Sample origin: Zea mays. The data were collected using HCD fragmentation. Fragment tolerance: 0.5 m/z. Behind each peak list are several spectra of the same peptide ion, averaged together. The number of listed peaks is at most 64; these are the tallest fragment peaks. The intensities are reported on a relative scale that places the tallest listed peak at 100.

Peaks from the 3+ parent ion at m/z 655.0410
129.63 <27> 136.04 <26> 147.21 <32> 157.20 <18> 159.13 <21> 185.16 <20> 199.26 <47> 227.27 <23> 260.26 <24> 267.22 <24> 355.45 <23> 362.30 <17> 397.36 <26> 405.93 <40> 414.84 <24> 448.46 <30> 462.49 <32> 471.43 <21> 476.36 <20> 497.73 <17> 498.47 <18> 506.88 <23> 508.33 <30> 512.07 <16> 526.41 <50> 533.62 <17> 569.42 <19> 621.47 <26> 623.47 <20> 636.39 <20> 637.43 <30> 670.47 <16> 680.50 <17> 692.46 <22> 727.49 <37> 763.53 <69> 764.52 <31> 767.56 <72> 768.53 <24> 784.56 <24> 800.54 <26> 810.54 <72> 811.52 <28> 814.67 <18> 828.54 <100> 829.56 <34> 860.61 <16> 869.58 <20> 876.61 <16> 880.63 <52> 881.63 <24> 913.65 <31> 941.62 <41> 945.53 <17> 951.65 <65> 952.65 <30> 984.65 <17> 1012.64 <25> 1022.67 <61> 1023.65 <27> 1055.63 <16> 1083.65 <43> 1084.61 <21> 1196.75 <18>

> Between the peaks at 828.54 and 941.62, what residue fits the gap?
Gap of 113.08 observed, consistent with residue mass 113.08 for leucine or isoleucine (L/I).

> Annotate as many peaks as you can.
147.21: y1 +K | 260.26: y2 +L | 526.41: y4 +HE | 767.56: y6 +LQ | 880.63: y7 +L | 951.65: y8 +A | 476.36: y8 2+ | 1022.67: y9 +A | 512.07: y9 2+ | 569.42: b5 | 670.47: b6 +T | 727.49: b7 +G | 828.54: b8 +T | 414.84: b8 2+ | 941.62: b9 +L | 471.43: b9 2+ | 1012.64: b10 +A | 506.88: b10 2+ | 1083.65: b11 +A | 1196.75: b12 +L | 636.39: y5-H2O | 637.43: y5-NH3 | 810.54: b8-H2O | 462.49: b9-H2O 2+ | 533.62: b11-H2O 2+ | 800.54: a8 | 768.53: y6 M+1 | 829.56: b8 M+1 | 881.63: y7 M+1 | 952.65: y8 M+1 | 1023.65: y9 M+1 | 1084.61: b11 M+1

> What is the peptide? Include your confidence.
1. ARLNNTGTLAALLQHELK (0.98)

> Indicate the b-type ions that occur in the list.
b5, b6, b7, b8, b9, b10, b11 and b12.

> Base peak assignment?
The signal at m/z 828.54 is annotated b8: the first 8 residues (ARLNNTGT), charge 1+.